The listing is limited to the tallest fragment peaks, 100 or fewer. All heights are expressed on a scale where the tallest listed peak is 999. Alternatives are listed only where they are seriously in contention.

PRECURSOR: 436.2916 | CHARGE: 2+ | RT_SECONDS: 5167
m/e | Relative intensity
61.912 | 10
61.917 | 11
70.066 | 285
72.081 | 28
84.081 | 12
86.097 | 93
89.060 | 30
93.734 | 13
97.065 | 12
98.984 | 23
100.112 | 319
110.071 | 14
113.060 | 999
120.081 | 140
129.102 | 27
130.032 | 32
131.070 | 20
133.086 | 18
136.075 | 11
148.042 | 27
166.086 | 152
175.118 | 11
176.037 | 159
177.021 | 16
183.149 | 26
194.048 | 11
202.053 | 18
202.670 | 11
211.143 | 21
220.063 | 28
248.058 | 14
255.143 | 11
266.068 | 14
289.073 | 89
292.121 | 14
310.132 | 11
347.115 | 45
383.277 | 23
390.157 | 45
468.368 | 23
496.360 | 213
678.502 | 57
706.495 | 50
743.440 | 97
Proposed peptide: RLLLPLF - 0.70 or anything else - 0.30
Measured neutral mass: 870.569 Da
Ions assigned:
- 166.086: y1
- 383.277: b3
- 496.360: b4
- 706.495: b6
- 468.368: a4
- 678.502: a6
- 70.066: immonium P
- 86.097: immonium L/I
- 120.081: immonium F

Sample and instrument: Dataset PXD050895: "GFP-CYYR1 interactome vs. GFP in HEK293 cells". Species: Homo sapiens. Conditions of this sample: strain: HEK293; material: cell lysate; extract: GFP-Trap affinity pull-down. The protein sample was treated with trypsin for digestion. Acquisition: HCD on Q Exactive HF-X.